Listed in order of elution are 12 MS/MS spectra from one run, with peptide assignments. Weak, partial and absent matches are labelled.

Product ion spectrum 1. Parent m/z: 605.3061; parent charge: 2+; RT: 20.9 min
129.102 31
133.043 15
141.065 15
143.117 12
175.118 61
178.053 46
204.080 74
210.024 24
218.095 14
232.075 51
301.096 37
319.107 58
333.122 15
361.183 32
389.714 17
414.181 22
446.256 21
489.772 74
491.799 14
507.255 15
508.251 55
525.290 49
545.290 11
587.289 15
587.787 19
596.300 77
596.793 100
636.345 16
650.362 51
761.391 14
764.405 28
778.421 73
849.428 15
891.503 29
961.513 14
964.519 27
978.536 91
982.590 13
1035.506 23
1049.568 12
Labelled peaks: 175.118 [y1]; 361.183 [y3]; 508.251 [y4]; 650.362 [y5]; 778.421 [y6]; 389.714 [y6++]; 891.503 [y7]; 446.256 [y7++]; 978.536 [y8]; 489.772 [y8++]; 1049.568 [y9]; 525.290 [y9++]; 232.075 [b2]; 319.107 [b3]; 849.428 [b7]; 761.391 [y6-NH3]; 961.513 [y8-NH3]; 301.096 [b3-H2O]; 414.181 [b4-H2O]; 133.043 [a1]; 204.080 [a2]; 596.300 [precursor-H2O++]; 596.793 [precursor-NH3++]
Sequences that fit:
1. C[Carbamidomethyl]ASIQK[Methyl]FGER: 0.45
2. C[Carbamidomethyl]ASLQK[Methyl]FGER: 0.45
I/L variants: identical fragment masses.

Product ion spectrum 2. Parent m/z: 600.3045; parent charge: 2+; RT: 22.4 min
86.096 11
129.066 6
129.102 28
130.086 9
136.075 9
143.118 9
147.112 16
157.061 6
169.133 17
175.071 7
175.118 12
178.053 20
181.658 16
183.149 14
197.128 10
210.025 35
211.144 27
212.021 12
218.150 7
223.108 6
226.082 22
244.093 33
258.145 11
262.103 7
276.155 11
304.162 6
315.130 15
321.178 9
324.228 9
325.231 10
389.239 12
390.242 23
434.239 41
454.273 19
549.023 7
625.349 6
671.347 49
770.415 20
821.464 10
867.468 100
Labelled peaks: 175.118 [y1]; 671.347 [y6]; 770.415 [y7]; 867.468 [y8]; 434.239 [y8++]; 175.071 [b2]; 262.103 [b3]; 157.061 [b2-H2O]; 244.093 [b3-H2O]; 315.130 [b4-H2O]; 169.133 [internal-PV-CO]; 197.128 [internal-PV]
Sequences that fit:
1. SSSAPVAS[Formyl]PNVR: 0.80

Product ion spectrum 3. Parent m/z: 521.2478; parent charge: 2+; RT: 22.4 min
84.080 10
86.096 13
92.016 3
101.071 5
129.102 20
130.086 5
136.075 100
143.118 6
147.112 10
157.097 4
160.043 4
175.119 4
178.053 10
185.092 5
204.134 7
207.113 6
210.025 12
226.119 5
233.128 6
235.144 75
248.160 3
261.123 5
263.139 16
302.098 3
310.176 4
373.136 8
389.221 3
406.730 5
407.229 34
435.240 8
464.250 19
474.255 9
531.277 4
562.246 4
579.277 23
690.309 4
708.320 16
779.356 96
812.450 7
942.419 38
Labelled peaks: 147.112 [y1]; 310.176 [y2]; 407.229 [y3]; 579.277 [y4]; 708.320 [y5]; 779.356 [y6]; 942.419 [y7]; 263.139 [b2]; 129.102 [y1-H2O]; 130.086 [y1-NH3]; 389.221 [y3-H2O]; 562.246 [y4-NH3]; 690.309 [y5-H2O]; 235.144 [a2]; 233.128 [internal-PY-CO]; 261.123 [internal-PY]; 302.098 [internal-ED[Carbamidomethyl]]; 373.136 [internal-AED[Carbamidomethyl]]; 84.080 [imm. K-NH3]; 136.075 [imm. Y]
Sequences that fit:
1. VYAED[Carbamidomethyl]PYK: 0.75

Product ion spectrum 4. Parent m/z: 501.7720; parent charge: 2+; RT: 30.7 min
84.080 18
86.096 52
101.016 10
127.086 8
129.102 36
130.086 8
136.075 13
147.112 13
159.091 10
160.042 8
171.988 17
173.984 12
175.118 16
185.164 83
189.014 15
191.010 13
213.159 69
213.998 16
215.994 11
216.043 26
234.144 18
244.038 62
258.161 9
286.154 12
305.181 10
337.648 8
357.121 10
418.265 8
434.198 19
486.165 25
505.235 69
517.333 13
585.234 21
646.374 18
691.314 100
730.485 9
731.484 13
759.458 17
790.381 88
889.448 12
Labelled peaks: 175.118 [y1]; 434.198 [y3]; 505.235 [y4]; 691.314 [y5]; 790.381 [y6]; 889.448 [y7]; 213.159 [b2]; 337.648 [y5-NH3++]; 185.164 [a2]; 258.161 [internal-VW-CO]; 286.154 [internal-VW]; 86.096 [imm. L/I]; 159.091 [imm. W]
Sequences that fit:
1. LVVWASD[Carbamidomethyl]R: 0.75

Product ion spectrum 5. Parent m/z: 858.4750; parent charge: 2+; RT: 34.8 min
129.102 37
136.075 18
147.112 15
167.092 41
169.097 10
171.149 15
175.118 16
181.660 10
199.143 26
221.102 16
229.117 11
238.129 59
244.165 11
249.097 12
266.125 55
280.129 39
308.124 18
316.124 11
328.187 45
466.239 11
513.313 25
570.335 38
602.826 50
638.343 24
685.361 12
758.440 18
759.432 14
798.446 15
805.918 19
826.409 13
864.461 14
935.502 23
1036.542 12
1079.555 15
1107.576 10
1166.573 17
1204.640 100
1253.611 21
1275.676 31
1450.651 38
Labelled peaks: 175.118 [y1]; 513.313 [y4]; 685.361 [y5]; 798.446 [y6]; 935.502 [y7]; 1036.542 [y8]; 1204.640 [y10]; 602.826 [y10++]; 1275.676 [y11]; 638.343 [y11++]; 199.143 [b2]; 328.187 [b3]; 171.149 [a2]; 169.097 [internal-AP]; 229.117 [internal-VE]
Sequences that fit:
1. VVEIAPATHLD[Carbamidomethyl]PQLR: 0.55

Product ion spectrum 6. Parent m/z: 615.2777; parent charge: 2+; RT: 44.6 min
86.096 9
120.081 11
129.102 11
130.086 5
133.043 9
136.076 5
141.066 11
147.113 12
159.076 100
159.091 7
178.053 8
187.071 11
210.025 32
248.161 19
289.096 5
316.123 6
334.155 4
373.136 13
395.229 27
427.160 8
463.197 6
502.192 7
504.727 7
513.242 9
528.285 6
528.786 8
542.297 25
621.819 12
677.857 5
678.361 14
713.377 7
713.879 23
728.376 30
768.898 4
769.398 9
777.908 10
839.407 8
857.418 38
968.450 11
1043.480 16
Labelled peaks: 147.113 [y1]; 248.161 [y2]; 395.229 [y3]; 542.297 [y4]; 728.376 [y5]; 857.418 [y6]; 1043.480 [y7]; 187.071 [b2]; 373.136 [b3]; 129.102 [y1-H2O]; 130.086 [y1-NH3]; 839.407 [y6-H2O]; 513.242 [y7-H2O++]; 159.076 [a2]; 334.155 [internal-WF]; 463.197 [internal-EWF]; 502.192 [internal-E[Carbamidomethyl]EW]; 120.081 [imm. F]; 159.091 [imm. W]
Sequences that fit:
1. DAE[Carbamidomethyl]EWFFTK: 0.65
2. [Carbamidomethyl]-DAEEWFFTK: 0.10
Positional isomers that this scan does not fully resolve.

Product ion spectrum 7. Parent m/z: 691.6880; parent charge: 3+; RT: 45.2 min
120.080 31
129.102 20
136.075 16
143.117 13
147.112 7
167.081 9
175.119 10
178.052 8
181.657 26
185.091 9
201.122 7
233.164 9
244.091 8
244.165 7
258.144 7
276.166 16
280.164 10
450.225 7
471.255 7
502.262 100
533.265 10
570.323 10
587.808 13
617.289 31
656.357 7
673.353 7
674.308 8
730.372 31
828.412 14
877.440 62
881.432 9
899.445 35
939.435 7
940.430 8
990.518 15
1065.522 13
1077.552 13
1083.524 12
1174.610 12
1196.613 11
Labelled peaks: 175.119 [y1]; 276.166 [y2]; 502.262 [y4]; 617.289 [y5]; 730.372 [y6]; 877.440 [y7]; 990.518 [y8]; 1077.552 [y9]; 1174.610 [y10]; 587.808 [y10++]; 244.091 [b2]; 471.255 [b4]; 570.323 [b5]; 828.412 [b7]; 899.445 [b8]; 450.225 [b8++]; 1083.524 [b10]; 1196.613 [b11]; 881.432 [b8-H2O]; 1065.522 [b10-H2O]; 533.265 [b10-H2O++]; 167.081 [internal-PS-H2O]; 185.091 [internal-PS]; 201.122 [internal-SI]; 673.353 [internal-PSIFLD]; 120.080 [imm. F]
Sequences that fit:
1. N[Deamidated]QKVVEEAPSIFLDPETR: 0.85
2. NQ[Deamidated]KVVEEAPSIFLDPETR: 0.10
Positional isomers that this scan does not fully resolve.

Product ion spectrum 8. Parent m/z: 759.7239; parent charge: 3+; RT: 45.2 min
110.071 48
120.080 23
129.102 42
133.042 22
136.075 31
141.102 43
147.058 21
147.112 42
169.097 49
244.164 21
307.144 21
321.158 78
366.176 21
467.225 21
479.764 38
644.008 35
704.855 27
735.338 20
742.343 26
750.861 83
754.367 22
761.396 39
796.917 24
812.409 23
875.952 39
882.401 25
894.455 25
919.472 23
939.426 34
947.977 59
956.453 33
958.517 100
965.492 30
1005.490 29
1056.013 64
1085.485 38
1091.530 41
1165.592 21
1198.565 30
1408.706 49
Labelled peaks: 147.112 [y1]; 875.952 [y16++]; 1408.706 [b13]; 704.855 [b13++]; 761.396 [b14++]; 796.917 [b15++]; 129.102 [y1-H2O]; 1056.013 [b19-H2O++]; 120.080 [imm. F]; 136.075 [imm. Y]
Sequences that fit:
1. YDVFKQLSLEGAGLAMEEFK with an M+2 precursor: 0.45

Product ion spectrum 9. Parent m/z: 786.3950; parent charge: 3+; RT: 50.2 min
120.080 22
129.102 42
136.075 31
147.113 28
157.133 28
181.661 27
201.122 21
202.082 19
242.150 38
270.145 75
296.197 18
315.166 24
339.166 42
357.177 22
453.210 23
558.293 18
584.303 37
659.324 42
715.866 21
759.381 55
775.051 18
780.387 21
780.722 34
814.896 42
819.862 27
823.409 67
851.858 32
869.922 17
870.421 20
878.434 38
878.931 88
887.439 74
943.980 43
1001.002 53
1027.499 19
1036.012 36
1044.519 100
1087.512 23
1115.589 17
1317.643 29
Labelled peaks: 147.113 [y1]; 1115.589 [y10]; 558.293 [y10++]; 1317.643 [y12]; 659.324 [y12++]; 715.866 [y13++]; 759.381 [y14++]; 823.409 [y15++]; 887.439 [y16++]; 943.980 [y17++]; 1001.002 [y18++]; 1044.519 [y19++]; 270.145 [b2]; 357.177 [b3]; 584.303 [b5]; 129.102 [y1-H2O]; 814.896 [y15-NH3++]; 878.434 [y16-H2O++]; 878.931 [y16-NH3++]; 1036.012 [y19-NH3++]; 339.166 [b3-H2O]; 453.210 [b4-H2O]; 242.150 [a2]; 780.387 [precursor-H2O+++]; 780.722 [precursor-NH3+++]; 201.122 [internal-IS]; 202.082 [internal-SN]; 315.166 [internal-ISN]
Sequences that fit:
1. [Formyl]-QISNLQQSISDAEQRGENALK: 0.90

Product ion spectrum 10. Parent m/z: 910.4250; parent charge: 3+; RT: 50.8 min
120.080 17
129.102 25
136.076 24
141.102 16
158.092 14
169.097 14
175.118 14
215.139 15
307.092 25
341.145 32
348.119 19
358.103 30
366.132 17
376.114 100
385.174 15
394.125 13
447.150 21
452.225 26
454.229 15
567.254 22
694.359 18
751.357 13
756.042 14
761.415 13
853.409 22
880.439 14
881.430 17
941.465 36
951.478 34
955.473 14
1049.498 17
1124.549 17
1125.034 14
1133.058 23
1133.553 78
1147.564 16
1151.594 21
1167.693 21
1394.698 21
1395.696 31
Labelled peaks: 175.118 [y1]; 452.225 [y3]; 694.359 [y5]; 880.439 [y6]; 951.478 [y7]; 1151.594 [y9]; 1394.698 [y11]; 1133.058 [y21++]; 307.092 [b2]; 394.125 [b3]; 158.092 [y1-NH3]; 1124.549 [y21-NH3++]; 376.114 [b3-H2O]; 447.150 [b4-H2O]; 366.132 [a3]; 141.102 [internal-AP-CO]; 169.097 [internal-AP]; 385.174 [internal-PATD]; 136.076 [imm. Y]; 1395.696 [y11 13C]
Sequences that fit:
1. [Formyl]-YDSAPATDGSGTALGWTVAWKNNYR: 0.40

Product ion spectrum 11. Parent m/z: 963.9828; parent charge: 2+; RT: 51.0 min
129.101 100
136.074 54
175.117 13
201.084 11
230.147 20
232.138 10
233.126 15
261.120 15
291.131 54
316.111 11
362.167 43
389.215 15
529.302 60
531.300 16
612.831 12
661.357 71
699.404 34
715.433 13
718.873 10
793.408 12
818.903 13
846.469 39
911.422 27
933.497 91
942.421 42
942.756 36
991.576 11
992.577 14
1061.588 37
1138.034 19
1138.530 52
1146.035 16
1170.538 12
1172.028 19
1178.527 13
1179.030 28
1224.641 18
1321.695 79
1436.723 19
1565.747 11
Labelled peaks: 175.117 [y1]; 232.138 [y2]; 529.302 [y5]; 699.404 [y7]; 846.469 [y8]; 933.497 [y9]; 1061.588 [y10]; 531.300 [y10++]; 1224.641 [y11]; 612.831 [y11++]; 1321.695 [y12]; 661.357 [y12++]; 1436.723 [y13]; 718.873 [y13++]; 1565.747 [y14]; 818.903 [y15++]; 291.131 [b2]; 362.167 [b3]; 201.084 [internal-AE]; 233.126 [internal-PY-CO]; 261.120 [internal-PY]; 316.111 [internal-AED]; 389.215 [internal-PYK]; 136.074 [imm. Y]
Sequences that fit:
1. [Formyl]-VYAEDPYKSFGLPSIGR: 0.85

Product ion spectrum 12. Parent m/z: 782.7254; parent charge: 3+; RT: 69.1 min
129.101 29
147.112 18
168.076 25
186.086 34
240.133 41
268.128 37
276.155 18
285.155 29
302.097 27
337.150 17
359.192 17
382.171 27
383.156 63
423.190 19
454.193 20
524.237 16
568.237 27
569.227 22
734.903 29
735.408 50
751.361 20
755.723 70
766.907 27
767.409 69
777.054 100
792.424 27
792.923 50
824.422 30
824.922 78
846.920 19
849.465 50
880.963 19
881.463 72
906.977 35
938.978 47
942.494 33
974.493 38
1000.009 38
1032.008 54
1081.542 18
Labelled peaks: 147.112 [y1]; 276.155 [y2]; 423.190 [y3]; 524.237 [y4]; 751.361 [y6]; 766.907 [y13++]; 824.422 [y14++]; 880.963 [y15++]; 186.086 [b2]; 285.155 [b3]; 129.101 [y1-H2O]; 359.192 [y3-CH4SO]; 734.903 [y13-CH4SO++]; 792.424 [y14-CH4SO++]; 168.076 [b2-H2O]; 268.128 [b3-NH3]; 382.171 [b4-H2O]; 383.156 [b4-NH3]; 454.193 [b5-NH3]; 568.237 [b6-H2O]; 777.054 [precursor-NH3+++]; 302.097 [internal-DAD]; 735.408 [y13-CH4SO++ 13C]; 792.923 [y14-CH4SO++ 13C]
Sequences that fit:
1. QGVDADIN[Deamidated]GLRQVLDNLTM[Oxidation]EK: 0.98

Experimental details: The sample material stems from Mus musculus. Sample details: material: keratinocytes; genotype: Cre-inducible TurboID-MAP3K1 transgenic. The proteins had been digested by trypsin. Measured on Orbitrap Eclipse (HCD).